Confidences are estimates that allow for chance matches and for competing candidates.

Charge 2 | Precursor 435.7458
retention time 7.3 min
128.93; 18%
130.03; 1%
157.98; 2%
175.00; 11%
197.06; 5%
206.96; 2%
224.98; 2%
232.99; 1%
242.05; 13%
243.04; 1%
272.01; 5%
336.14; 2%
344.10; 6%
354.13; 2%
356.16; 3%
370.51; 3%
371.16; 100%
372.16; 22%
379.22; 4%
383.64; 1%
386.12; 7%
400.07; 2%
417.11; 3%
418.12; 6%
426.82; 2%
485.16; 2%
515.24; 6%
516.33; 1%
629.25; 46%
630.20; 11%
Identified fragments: 629.25 -> y5, 242.05 -> b2, 630.20 -> y5 iso1, 175.00 -> y1, 386.12 -> y3, 515.24 -> y4, 272.01 -> y2, 379.22 -> y6^2, 356.16 -> b3, 485.16 -> b4, 224.98 -> b2-NH3, 426.82 -> prec-H2O^2, 516.33 -> y4 iso1
Possible identities:
#1 LKNENPR (confident, 99%)
Modifications: none
Formula: C36H63N13O12
Bonds covered: 6 of 6
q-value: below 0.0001
Organism: Escherichia coli
Observed mass: 869.477 Da
Residues whose order the peaks leave open: none

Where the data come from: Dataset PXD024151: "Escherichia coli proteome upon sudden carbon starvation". Sample source (organism): Escherichia coli. The study compares the proteome of Escherichia coli in exponential growth in LB with cells that were suddenly shifted to carbon-free M9 salts for 4 hours. Each condition has two biological replicates, analysed label-free. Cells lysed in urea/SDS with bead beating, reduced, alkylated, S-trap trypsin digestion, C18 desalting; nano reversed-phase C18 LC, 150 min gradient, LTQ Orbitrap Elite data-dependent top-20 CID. The sample: material: cells. Protein digestion was performed with trypsin. Precursors were fragmented using CID; instrument: LTQ Orbitrap Elite. Low-resolution MS/MS; allow 0.5 m/z on fragment masses.